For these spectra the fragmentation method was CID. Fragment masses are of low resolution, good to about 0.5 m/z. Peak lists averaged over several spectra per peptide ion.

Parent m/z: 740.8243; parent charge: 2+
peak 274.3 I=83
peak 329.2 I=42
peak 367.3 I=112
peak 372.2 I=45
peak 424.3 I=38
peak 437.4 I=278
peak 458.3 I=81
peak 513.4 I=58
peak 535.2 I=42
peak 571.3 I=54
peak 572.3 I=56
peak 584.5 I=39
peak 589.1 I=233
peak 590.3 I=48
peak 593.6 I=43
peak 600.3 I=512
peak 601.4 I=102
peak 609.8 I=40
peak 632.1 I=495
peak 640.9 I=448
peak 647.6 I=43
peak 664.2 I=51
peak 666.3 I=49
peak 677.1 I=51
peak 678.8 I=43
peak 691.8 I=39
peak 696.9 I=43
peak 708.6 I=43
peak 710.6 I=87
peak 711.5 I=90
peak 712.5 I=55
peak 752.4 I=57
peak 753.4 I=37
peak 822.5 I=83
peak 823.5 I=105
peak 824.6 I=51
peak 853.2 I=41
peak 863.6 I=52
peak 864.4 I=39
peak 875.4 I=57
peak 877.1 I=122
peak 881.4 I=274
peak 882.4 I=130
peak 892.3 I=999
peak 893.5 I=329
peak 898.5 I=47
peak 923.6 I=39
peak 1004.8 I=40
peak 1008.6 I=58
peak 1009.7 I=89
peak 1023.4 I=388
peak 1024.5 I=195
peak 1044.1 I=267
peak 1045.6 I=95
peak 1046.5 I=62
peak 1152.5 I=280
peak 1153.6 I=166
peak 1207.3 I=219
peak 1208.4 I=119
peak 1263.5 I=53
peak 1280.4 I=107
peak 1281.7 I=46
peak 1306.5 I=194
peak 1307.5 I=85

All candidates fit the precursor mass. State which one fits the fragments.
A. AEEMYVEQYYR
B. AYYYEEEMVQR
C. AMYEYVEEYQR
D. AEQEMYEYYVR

Answer: D
The counts of b and y ions that match are 3 for A, 1 for B, 2 for C and 16 for D.

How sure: 99%
Identified fragments: 274.3 is y(2), 329.2 is b(3), 437.4 is y(3), 458.3 is b(4), 571.3 is b(5)-H2O, 589.1 is b(5), 600.3 is y(4), 601.4 is y(4)+i, 640.9 is y(9)^2, 752.4 is b(6), 853.2 is a(7), 875.4 is y(6)-NH3, 881.4 is b(7), 882.4 is b(7)+i, 892.3 is y(6), 1023.4 is y(7), 1024.5 is y(7)+i, 1044.1 is b(8), 1152.5 is y(8), 1153.6 is y(8)+i, 1207.3 is b(9), 1208.4 is b(9)+i, 1263.5 is y(9)-NH3, 1280.4 is y(9), 1306.5 is b(10), 1307.5 is b(10)+i